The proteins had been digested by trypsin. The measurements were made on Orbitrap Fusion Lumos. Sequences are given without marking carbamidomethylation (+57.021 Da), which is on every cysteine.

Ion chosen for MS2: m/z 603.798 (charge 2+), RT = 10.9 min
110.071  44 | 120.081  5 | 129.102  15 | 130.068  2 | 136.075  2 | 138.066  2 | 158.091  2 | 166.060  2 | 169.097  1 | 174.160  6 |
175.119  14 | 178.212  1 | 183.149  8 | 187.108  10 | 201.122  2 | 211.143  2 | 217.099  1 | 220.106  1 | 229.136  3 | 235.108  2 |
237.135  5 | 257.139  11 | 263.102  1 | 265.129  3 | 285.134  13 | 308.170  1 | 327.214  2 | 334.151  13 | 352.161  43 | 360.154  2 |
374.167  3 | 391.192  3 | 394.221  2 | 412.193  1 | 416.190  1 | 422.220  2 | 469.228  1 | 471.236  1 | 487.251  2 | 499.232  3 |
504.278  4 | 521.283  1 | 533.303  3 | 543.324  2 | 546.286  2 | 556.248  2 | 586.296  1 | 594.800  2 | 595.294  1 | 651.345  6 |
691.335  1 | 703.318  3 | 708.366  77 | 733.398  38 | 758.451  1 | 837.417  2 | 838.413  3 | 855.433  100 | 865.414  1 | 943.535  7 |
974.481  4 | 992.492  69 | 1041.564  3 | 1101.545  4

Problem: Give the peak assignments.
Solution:
y1 +R 175.12
y3 +SE 391.19
y4 +L 504.28
y5 +F 651.35
y6 +G 708.37
y7 +F 855.43
y8 +H 992.49
y9^2 +V 546.29
b3 +DVH 352.16
b4 +F 499.23
b5 +G 556.25
b6 +F 703.32
y1-NH3 158.09
y3-NH3 374.17
y4-NH3 487.25
y6-NH3 691.34
y7-H2O 837.42
y7-NH3 838.41
y8-H2O 974.48
b3-H2O 334.15
a2 187.11
a4 471.24
internal-LS 201.12
internal-VH 237.14
internal-HF-CO 257.14
internal-HF 285.13
immonium H 110.07
immonium F 120.08

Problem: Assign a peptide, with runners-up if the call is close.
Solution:
1) DVHFGFLSER - 99%

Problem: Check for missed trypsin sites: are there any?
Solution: No, none.

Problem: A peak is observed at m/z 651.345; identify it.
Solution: What appears at m/z 651.345 is y5, namely the last 5 residues (FLSER), charge 1+.

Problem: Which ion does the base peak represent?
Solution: That peak, m/z 855.433, is y7: the last 7 residues (FGFLSER), charge 1+.

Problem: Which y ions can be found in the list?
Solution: y1, y3, y4, y5, y6, y7, y8 and y9.